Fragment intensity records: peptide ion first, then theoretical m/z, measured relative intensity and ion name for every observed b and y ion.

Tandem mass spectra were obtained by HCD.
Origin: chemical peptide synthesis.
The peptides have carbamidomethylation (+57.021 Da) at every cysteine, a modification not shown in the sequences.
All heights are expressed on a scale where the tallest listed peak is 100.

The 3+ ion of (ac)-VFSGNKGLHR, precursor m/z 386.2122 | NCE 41
	[175.119, 90.0] y1+
	[241.645, 1.0] y4++
	[289.155, 2.0] b2+
	[305.693, 7.0] y5++
	[312.178, 25.0] y2+
	[362.714, 3.0] y6++
	[391.225, 5.0] y7++
	[425.262, 22.0] y3+
	[434.741, 12.0] y8++
	[482.283, 100.0] y4+
	[610.378, 24.0] y5+
	[724.421, 7.0] y6+
	[781.443, 11.0] y7+
	[868.475, 9.0] y8+

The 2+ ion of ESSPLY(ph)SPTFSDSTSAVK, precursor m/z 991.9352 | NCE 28
	[147.113, 6.0] y1+
	[246.181, 2.0] y2+
	[317.218, 2.0] y3+
	[404.250, 5.0] y4+
	[505.298, 5.0] y5+
	[592.330, 11.0] y6+
	[707.357, 6.0] y7+
	[757.280, 7.0] b6+
	[791.855, 5.0] y14++
	[794.389, 17.0] y8+
	[840.382, 100.0] y15++
	[883.898, 11.0] y16++
	[941.457, 11.0] y9+
	[1042.505, 5.0] y10+
	[1139.558, 71.0] y11+
	[1226.590, 70.0] y12+
	[1469.620, 27.0] y13+
	[1582.704, 2.0] y14+

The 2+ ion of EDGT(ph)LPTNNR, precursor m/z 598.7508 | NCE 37
	[175.119, 5.0] y1+
	[245.077, 2.0] b2+
	[289.162, 2.0] y2+
	[301.156, 5.0] y5++
	[403.205, 3.0] y3+
	[504.252, 6.0] y4+
	[601.305, 100.0] y5+
	[714.389, 8.0] y6+

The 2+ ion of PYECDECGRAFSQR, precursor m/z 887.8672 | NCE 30
	[175.119, 30.0] y1+
	[261.123, 17.0] b2+
	[303.178, 5.0] y2+
	[390.166, 12.0] b3+
	[390.210, 7.0] y3+
	[491.238, 15.0] y8++
	[537.278, 9.0] y4+
	[550.197, 6.0] b4+
	[555.759, 100.0] y9++
	[584.213, 1.0] b9++
	[608.315, 18.0] y5+
	[613.273, 9.0] y10++
	[665.224, 21.0] b5+
	[693.288, 43.0] y11++
	[736.782, 2.0] b12++
	[757.809, 10.0] y12++
	[794.266, 6.0] b6+
	[800.811, 4.0] b13++
	[821.438, 3.0] y7+
	[839.341, 9.0] y13++
	[954.297, 1.0] b7+
	[981.468, 7.0] y8+
	[1110.511, 10.0] y9+
	[1167.419, 5.0] b9+
	[1385.525, 4.0] b11+
	[1472.557, 3.0] b12+
	[1600.615, 11.0] b13+

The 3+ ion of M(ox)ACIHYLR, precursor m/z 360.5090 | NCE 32
	[175.119, 39.0] y1+
	[219.080, 1.0] b2+
	[226.137, 3.0] y3++
	[288.203, 40.0] y2+
	[294.666, 58.0] y4++
	[351.208, 9.0] y5++
	[379.110, 1.0] b3+
	[431.224, 6.0] y6++
	[451.266, 100.0] y3+
	[466.742, 3.0] y7++
	[492.194, 5.0] b4+
	[588.325, 43.0] y4+
	[701.409, 9.0] y5+

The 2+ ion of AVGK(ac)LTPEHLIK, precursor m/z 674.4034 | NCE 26
	[147.113, 16.0] y1+
	[171.113, 17.0] b2+
	[228.134, 28.0] b3+
	[260.197, 11.0] y2+
	[373.281, 6.0] y3+
	[398.240, 40.0] b4+
	[488.267, 1.0] b9++
	[510.340, 10.0] y4+
	[511.324, 16.0] b5+
	[544.809, 6.0] b10++
	[560.840, 14.0] y9++
	[589.351, 100.0] y10++
	[612.372, 14.0] b6+
	[638.885, 12.0] y11++
	[639.382, 6.0] y5+
	[736.435, 74.0] y6+
	[837.483, 84.0] y7+
	[838.467, 14.0] b8+
	[950.567, 88.0] y8+
	[975.526, 4.0] b9+
	[1088.610, 9.0] b10+
	[1120.672, 3.0] y9+
	[1177.694, 32.0] y10+
	[1201.694, 15.0] b11+

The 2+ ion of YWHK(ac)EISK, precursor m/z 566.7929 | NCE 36
	[147.113, 45.0] y1+
	[234.145, 58.0] y2+
	[347.229, 20.0] y3+
	[350.150, 10.0] b2+
	[392.222, 87.0] y6++
	[393.682, 4.0] b5++
	[476.271, 27.0] y4+
	[485.261, 24.0] y7++
	[487.209, 32.0] b3+
	[646.377, 72.0] y5+
	[657.314, 17.0] b4+
	[783.436, 100.0] y6+
	[786.357, 29.0] b5+
	[899.441, 2.0] b6+
	[969.515, 7.0] y7+

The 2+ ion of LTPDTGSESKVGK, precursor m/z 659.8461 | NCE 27
	[204.134, 2.0] y2+
	[215.139, 7.0] b2+
	[446.740, 3.0] y9++
	[518.330, 1.0] y5+
	[552.780, 100.0] y11++
	[603.304, 6.0] y12++
	[734.404, 2.0] y7+
	[791.426, 3.0] y8+
	[892.473, 4.0] y9+
	[1007.500, 2.0] y10+
	[1104.553, 15.0] y11+

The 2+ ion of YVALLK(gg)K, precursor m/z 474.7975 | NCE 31
	[147.113, 36.0] y1+
	[263.139, 37.0] b2+
	[334.176, 13.0] b3+
	[389.251, 43.0] y2+
	[401.745, 8.0] b6++
	[502.335, 31.0] y3+
	[615.419, 19.0] y4+
	[686.456, 100.0] y5+
	[785.524, 11.0] y6+

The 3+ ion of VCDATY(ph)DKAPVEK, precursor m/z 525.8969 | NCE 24
	[147.113, 3.0] y1+
	[260.106, 18.0] b2+
	[276.155, 2.0] y2+
	[336.208, 1.0] y6++
	[375.133, 3.0] b3+
	[472.277, 5.0] y4+
	[515.236, 3.0] y8++
	[543.314, 3.0] y5+
	[565.760, 9.0] y9++
	[601.279, 19.0] y10++
	[658.792, 100.0] y11++
	[671.409, 1.0] y6+
	[715.289, 1.0] b12++
	[738.807, 73.0] y12++
	[786.436, 2.0] y7+
	[1029.465, 2.0] y8+
	[1130.513, 1.0] y9+